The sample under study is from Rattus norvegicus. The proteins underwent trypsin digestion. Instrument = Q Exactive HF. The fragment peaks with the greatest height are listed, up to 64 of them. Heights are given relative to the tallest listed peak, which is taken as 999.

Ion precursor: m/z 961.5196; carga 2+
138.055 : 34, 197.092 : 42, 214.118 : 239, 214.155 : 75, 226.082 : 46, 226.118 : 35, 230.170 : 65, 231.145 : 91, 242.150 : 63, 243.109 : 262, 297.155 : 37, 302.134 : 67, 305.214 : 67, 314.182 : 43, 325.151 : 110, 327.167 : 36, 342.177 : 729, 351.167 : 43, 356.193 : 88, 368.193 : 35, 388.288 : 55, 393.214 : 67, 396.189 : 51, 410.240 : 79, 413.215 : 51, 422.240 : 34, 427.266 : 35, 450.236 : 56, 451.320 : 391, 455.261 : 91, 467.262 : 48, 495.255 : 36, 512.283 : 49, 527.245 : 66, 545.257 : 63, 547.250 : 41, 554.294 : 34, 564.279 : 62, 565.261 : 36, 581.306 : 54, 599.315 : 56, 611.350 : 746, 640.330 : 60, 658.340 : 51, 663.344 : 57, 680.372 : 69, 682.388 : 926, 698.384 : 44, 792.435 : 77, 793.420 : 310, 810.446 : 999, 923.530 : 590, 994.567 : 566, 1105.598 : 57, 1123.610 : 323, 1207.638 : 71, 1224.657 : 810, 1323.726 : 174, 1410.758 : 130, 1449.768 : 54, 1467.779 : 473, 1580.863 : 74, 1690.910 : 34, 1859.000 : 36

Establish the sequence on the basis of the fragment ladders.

Neutral precursor mass: 1921.025 Da, from m/z 961.5196 at charge 2+.

y-ion ladder, read starting at the C-terminus, from H2O plus a proton (19.018):
y1 451.320: +432.302 = K(+304.21)
y2 611.350: +160.030 = C(+57.02)
y3 682.388: +71.038 = A
y4 810.446: +128.058 = Q
y5 923.530: +113.084 = L/I
y6 994.567: +71.037 = A
y7 1123.610: +129.043 = E
y8 1224.657: +101.047 = T
y9 1323.726: +99.069 = V
y10 1410.758: +87.032 = S
y11 1467.779: +57.021 = G
y12 1580.863: +113.084 = L/I
Mass difference, last y ion to MH+: 341.17 = a gap, not read here

b ladder, read from the N-terminal end, beginning with a proton (1.007):
b2 214.118: +213.111 = perhaps G + R, or N + V (order unknown)
b3 342.177: +128.059 = Q
b4 455.261: +113.084 = L/I
b5 512.283: +57.022 = G
b6 599.315: +87.032 = S
b7 698.384: +99.069 = V

The steps fix [213.111 Da]QLGSVTEALQAC(cam)K(tmtpro), where a mass stands for residues that they leave open. Read L as L or I.

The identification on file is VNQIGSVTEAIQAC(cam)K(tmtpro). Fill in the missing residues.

213.111: VN, 213.111 by calculation
Peptide mass: 1921.026 Da (calculated).

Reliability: firm
Identified fragments: b_2-NH3 197.092 | b_2 214.118 | int(QI-CO) 214.155 | int(QI) 242.150 | int(NQ) 243.109 | int(TEA) 302.134 | whole tag 305.214 | a_3 314.182 | b_3-NH3 325.151 | b_3 342.177 | int(NQI) 356.193 | int(NQIG) 413.215 | a_4 427.266 | y_1 451.320 | b_4 455.261 | b_5-NH3 495.255 | b_5 512.283 | b_6-H2O 581.306 | b_6 599.315 | y_2 611.350 | b_7-H2O 680.372 | y_3 682.388 | b_7 698.384 | y_4-H2O 792.435 | y_4-NH3 793.420 | y_4 810.446 | y_5 923.530 | y_6 994.567 | y_7-H2O 1105.598 | y_7 1123.610 | y_8-NH3 1207.638 | y_8 1224.657 | y_9 1323.726 | y_10 1410.758 | y_11-H2O 1449.768 | y_11 1467.779 | y_12 1580.863 | y_13-H2O 1690.910